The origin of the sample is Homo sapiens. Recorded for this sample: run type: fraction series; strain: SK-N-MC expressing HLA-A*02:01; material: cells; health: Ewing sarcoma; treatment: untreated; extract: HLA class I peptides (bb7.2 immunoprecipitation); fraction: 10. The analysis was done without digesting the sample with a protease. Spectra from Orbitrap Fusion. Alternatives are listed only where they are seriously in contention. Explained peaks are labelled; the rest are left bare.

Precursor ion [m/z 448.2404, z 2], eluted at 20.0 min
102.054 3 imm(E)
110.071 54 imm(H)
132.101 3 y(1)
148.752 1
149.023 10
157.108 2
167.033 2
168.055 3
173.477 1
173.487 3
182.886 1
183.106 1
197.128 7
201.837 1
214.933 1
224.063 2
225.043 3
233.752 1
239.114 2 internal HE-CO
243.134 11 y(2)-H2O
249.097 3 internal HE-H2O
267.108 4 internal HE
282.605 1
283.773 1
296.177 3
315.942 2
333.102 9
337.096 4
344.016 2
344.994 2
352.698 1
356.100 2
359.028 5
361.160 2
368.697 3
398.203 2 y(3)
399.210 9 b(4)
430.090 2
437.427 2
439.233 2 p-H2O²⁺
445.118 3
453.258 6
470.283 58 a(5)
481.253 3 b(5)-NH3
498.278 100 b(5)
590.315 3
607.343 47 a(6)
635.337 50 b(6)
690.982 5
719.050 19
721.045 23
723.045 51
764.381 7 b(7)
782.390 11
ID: RQGGVHEL - 85%; alternatively anything else - 15%
Modifications: none | Theoretical neutral mass: 894.4672 Da | Share of listed intensity explained: 64% | Source protein: Bromodomain adjacent to zinc finger domain protein 1A (BAZ1A, Q9NRL2) | Location: 1428-1435 | Organism: Homo sapiens | Residues whose order the peaks leave open: R1-G4